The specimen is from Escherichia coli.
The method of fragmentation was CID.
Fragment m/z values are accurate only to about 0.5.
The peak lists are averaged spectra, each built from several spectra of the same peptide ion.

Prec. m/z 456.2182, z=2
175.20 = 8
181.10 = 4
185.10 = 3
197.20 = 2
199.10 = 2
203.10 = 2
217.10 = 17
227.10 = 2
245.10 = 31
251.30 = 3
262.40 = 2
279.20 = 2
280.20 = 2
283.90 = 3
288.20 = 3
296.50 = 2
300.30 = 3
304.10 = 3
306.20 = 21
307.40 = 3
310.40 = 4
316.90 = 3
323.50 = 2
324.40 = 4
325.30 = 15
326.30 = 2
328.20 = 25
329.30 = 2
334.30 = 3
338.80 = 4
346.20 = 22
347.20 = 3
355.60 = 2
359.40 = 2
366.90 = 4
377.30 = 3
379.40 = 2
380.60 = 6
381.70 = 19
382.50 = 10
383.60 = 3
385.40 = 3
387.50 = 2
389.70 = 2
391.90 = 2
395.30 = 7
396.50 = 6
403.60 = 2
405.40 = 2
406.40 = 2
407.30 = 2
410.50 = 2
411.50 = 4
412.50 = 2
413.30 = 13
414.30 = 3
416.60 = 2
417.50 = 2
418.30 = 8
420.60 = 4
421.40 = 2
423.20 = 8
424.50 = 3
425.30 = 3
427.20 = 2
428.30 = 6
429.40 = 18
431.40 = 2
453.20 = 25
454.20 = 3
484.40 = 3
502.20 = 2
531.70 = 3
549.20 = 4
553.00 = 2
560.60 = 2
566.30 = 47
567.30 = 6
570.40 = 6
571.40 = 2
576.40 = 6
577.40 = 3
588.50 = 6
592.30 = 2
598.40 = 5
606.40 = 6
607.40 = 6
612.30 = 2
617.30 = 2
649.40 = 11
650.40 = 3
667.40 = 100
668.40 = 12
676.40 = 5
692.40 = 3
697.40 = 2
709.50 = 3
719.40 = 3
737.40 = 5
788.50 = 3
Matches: {"DETLFMR": 0.95}
Elemental formula: C39H62N10O13S; Organism: Escherichia coli
Peak annotations: 175.20 [y1+] | 217.10 [a2+] | 227.10 [b2-H2O+] | 245.10 [b2+] | 288.20 [y2-H2O+] | 306.20 [y2+] | 325.30 [y5-H2O++] | 328.20 [b3-H2O+] | 346.20 [b3+] | 453.20 [y3+] | 454.20 [y3+ isotope] | 566.30 [y4+] | 567.30 [y4+ isotope] | 606.40 [b5+] | 649.40 [y5-H2O+] | 667.40 [y5+] | 668.40 [y5+ isotope] | 737.40 [b6+]